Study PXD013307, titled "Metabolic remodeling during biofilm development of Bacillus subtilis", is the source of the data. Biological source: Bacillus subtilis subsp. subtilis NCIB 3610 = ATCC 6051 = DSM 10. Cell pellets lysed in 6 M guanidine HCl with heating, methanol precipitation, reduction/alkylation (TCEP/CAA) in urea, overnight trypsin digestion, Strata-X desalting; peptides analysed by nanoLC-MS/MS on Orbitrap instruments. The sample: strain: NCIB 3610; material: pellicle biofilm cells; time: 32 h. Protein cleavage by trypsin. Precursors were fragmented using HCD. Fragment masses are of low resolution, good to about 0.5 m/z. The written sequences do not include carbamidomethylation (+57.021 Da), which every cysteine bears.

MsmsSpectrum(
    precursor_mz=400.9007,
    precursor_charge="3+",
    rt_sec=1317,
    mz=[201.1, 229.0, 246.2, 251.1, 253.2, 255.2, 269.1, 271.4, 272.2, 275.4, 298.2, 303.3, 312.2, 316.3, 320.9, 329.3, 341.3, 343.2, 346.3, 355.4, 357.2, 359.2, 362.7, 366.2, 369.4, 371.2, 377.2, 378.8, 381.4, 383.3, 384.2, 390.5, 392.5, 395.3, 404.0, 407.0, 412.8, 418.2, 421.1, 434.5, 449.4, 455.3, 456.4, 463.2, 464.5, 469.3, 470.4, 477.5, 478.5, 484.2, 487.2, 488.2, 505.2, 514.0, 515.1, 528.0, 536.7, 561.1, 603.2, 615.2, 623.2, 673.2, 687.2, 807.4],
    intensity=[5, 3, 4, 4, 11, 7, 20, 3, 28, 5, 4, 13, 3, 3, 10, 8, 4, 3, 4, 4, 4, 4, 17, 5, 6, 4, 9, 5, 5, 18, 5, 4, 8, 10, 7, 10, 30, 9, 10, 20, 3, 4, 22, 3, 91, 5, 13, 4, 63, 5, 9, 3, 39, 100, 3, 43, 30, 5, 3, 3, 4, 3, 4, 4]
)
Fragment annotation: 246.2 is y2; 272.2 is b2; 320.9 is b5²⁺; 362.7 is y9³⁺; 371.2 is b3; 377.2 is y3; 395.3 is precursor-H2O³⁺; 407.0 is y7-H2O²⁺; 412.8 is b7²⁺; 456.4 is y8-H2O²⁺ or a4; 464.5 is y4; 478.5 is b8²⁺; 528.0 is b9²⁺
Proposed peptide: DRVIRPSMVK (99%)
PTMs: none
Formula: C51H93N17O14S
Source protein: Protein GrpE (grpE, P15874)
Position in protein: 175-184
Organism: Bacillus subtilis
Residues the ladder does not order: I4-R5